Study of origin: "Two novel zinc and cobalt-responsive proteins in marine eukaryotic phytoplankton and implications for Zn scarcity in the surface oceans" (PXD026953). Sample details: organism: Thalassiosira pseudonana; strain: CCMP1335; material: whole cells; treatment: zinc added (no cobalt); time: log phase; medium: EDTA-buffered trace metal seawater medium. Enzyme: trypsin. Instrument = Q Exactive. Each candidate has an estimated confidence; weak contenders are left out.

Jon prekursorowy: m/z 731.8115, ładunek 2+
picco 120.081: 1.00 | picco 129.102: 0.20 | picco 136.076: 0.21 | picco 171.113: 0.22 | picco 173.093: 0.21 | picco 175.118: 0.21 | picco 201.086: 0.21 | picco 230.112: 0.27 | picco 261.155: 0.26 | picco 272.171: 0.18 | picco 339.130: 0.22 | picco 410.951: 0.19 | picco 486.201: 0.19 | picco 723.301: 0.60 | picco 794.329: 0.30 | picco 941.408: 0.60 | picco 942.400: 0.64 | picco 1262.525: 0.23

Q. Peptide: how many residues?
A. 13 amino acid residues.

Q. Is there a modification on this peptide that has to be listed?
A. Modifications to report: none.

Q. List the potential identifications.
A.
1. EASSFFASDEMNK 0.99

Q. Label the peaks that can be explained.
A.
120.081 → Imm-F
129.102 → y1-H2O
173.093 → a2
201.086 → b2
261.155 → y2
723.301 → y6
794.329 → y7
941.408 → y8
942.400 → b9
1262.525 → y11

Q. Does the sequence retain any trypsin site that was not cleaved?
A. Zero missed sites.

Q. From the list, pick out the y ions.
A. y2, y6, y7, y8 and y11.